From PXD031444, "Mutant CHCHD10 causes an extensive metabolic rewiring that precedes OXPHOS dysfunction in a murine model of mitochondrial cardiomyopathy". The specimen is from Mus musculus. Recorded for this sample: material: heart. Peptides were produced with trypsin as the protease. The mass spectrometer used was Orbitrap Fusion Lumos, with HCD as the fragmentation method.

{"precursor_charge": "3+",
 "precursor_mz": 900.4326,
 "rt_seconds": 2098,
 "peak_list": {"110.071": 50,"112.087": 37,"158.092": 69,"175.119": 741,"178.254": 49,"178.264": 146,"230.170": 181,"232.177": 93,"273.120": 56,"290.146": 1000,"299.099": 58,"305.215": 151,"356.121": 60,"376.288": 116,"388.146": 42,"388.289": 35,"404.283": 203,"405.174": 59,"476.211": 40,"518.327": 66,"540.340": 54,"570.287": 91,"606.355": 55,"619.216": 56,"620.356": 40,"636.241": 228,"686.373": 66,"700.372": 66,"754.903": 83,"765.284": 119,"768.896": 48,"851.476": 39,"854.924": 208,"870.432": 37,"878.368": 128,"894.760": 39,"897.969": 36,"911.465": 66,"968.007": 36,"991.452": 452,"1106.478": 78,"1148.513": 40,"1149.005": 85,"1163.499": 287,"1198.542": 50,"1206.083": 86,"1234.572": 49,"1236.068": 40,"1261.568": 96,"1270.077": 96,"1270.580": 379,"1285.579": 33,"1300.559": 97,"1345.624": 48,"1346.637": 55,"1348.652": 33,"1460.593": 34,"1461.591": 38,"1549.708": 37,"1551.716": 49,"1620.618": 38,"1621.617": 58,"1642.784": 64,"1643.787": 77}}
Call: [TMTpro]-VNK[TMTpro]EC[Carbamidomethyl]C[Carbamidomethyl]HGDLLEC[Carbamidomethyl]ADDR (99%)
Monoisotopic mass: 2698.2759 Da
Share of listed intensity explained: 69%
Protein's organism: Mus musculus
Residues the ladder does not order: K3-E4
Fragment ions: 110.07 is Imm-H; 112.09 is Imm-R-NH3; 158.09 is y(1)-NH3; 175.12 is y(1); 273.12 is y(2)-NH3; 290.15 is y(2); 305.22 is tag ion; 376.29 is a(1); 388.15 is y(3)-NH3; 404.28 is b(1); 405.17 is y(3); 476.21 is y(4); 518.33 is b(2); 540.34 is b(4)++; 619.22 is y(5)-NH3; 620.36 is b(5)++; 636.24 is y(5); 700.37 is b(6)++; 765.28 is y(6); 768.90 is b(7)++; 854.92 is b(9)++; 878.37 is y(7); 894.76 is precursor-NH3+++; 911.47 is b(10)++; 968.01 is b(11)++; 991.45 is y(8); 1106.48 is y(9); 1148.51 is y(16)++; 1149.01 is y(16)++ M+1; 1163.50 is y(10); 1300.56 is y(11); 1460.59 is y(12); 1461.59 is y(12) M+1; 1620.62 is y(13); 1621.62 is y(13) M+1